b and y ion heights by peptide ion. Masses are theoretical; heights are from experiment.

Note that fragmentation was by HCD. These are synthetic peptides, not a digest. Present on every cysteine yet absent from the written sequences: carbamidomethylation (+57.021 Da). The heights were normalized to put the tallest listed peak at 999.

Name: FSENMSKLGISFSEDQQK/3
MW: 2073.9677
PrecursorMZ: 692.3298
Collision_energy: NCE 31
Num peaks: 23
147.113 30 y1+
235.108 140 b2+
364.150 20 b3+
403.230 30 y3+
478.193 30 b4+
518.257 50 y4+
609.234 20 b5+
647.299 80 y5+
733.878 60 y13++
734.332 290 y6+
799.398 40 y14++
824.361 280 b7+
856.420 70 y15++
881.400 999 y7+
920.941 80 y16++
964.457 100 y17++
964.938 120 b17++
968.432 270 y8+
994.466 50 b9+
1081.516 50 y9+
1107.550 30 b10+
1138.537 140 y10+
1251.622 70 y11+

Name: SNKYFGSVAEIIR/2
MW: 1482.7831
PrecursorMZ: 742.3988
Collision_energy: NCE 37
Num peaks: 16
175.119 160 y1+
202.082 80 b2+
288.203 40 y2+
330.177 70 b3+
401.287 100 y3+
493.241 210 b4+
530.330 30 y4+
601.367 90 y5+
640.309 30 b5+
641.861 30 y11++
700.435 80 y6+
787.467 110 y7+
844.489 589 y8+
991.557 999 y9+
1154.620 629 y10+
1282.715 40 y11+

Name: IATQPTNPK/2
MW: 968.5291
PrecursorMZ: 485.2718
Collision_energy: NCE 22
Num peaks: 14
185.128 430 b2+
244.166 89 y2+
286.176 126 b3+
342.687 25 y6++
358.208 25 y3+
393.211 683 y7++
414.235 139 b4+
428.730 63 y8++
459.256 13 y4+
556.309 999 y5+
684.367 126 y6+
726.378 25 b7+
785.415 405 y7+
856.452 139 y8+

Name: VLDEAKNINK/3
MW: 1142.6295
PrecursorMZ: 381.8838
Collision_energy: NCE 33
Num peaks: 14
131.081 40 y2++
147.113 999 y1+
213.160 120 b2+
261.156 519 y2+
344.211 130 y6++
374.240 180 y3+
408.732 90 y7++
466.246 310 y8++
488.283 450 y4+
522.788 160 y9++
616.378 330 y5+
687.415 490 y6+
816.457 250 y7+
931.484 290 y8+

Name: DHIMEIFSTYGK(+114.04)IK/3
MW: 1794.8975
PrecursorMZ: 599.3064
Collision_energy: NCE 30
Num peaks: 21
147.113 80 y1+
253.093 210 b2+
260.197 70 y2+
361.713 130 y5++
366.177 210 b3+
412.237 40 y6++
443.710 70 b7++
455.753 40 y7++
487.226 30 b8++
497.218 120 b4+
502.335 90 y3+
529.287 20 y8++
559.356 749 y4+
626.260 789 b5+
722.420 609 y5+
739.344 999 b6+
823.467 330 y6+
886.413 230 b7+
910.499 490 y7+
973.445 40 b8+
1057.568 100 y8+

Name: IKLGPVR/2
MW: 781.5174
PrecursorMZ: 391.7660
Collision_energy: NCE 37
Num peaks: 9
175.119 210 y1+
242.186 50 b2+
271.176 30 y5++
335.224 40 y6++
355.270 30 b3+
371.240 60 y3+
428.262 470 y4+
541.346 999 y5+
669.441 150 y6+

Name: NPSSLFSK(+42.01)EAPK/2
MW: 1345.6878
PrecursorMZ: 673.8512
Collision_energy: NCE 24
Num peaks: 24
147.113 60 y1+
212.103 350 b2+
244.166 440 y2+
299.135 100 b3+
315.203 190 y3+
386.167 100 b4+
424.729 30 y7++
444.245 110 y4+
499.251 120 b5+
568.303 90 y10++
614.351 160 y5+
616.830 999 y11++
646.320 110 b6+
701.383 629 y6+
733.352 40 b7+
848.451 969 y7+
903.457 30 b8+
961.535 360 y8+
1032.500 70 b9+
1048.567 539 y9+
1103.537 130 b10+
1135.599 340 y10+
1200.589 20 b11+
1232.652 20 y11+

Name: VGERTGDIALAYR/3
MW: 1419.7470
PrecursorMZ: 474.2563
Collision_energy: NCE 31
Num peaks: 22
157.097 30 b2+
175.119 170 y1+
261.655 60 y4++
338.182 190 y2+
358.172 150 b7++
409.219 799 y3+
411.229 10 y7++
414.714 30 b8++
442.241 20 b4+
450.233 10 b9++
522.303 899 y4+
568.315 50 y10++
593.341 599 y5+
600.310 20 b6+
623.825 20 b12++
632.836 120 y11++
661.347 929 y12++
706.425 70 y6+
715.337 999 b7+
828.421 270 b8+
899.458 260 b9+
979.521 10 y9+